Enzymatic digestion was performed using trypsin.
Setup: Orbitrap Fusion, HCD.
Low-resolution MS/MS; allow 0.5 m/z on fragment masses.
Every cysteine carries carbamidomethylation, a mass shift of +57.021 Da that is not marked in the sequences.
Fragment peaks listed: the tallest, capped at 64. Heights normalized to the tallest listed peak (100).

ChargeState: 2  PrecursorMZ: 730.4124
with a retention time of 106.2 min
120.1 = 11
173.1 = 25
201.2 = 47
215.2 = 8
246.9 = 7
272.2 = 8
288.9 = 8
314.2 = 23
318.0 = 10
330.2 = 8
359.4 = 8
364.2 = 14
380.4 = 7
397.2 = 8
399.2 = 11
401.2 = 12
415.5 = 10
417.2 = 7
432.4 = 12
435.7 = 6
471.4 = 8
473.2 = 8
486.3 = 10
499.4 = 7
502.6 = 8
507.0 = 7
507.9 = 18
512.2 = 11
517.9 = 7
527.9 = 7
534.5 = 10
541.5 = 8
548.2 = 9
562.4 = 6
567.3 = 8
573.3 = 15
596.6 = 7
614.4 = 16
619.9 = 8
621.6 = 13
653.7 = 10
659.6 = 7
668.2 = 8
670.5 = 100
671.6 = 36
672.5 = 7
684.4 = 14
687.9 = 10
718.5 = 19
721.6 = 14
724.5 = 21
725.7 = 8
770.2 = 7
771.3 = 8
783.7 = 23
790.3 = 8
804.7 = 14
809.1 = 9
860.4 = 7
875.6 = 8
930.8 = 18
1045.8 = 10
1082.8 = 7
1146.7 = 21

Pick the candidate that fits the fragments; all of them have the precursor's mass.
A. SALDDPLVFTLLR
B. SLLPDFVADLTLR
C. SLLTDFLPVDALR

SLLTDFLPVDALR, choice C. Tally of matched b and y ions: 3 for A, 4 for B and 11 for C.

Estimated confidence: 99%
Ions assigned: imm F at 120.1; a2 at 173.1; b2 at 201.2; b3 at 314.2; y3 at 359.4; b4-H2O at 397.2; b4 at 415.5; b5-H2O at 512.2; y5 at 573.3; y6 at 670.5; y6 isotope at 671.6; prec-H2O++ at 721.6; y7 at 783.7; b7 at 790.3; y8 at 930.8; y9 at 1045.8; y10 at 1146.7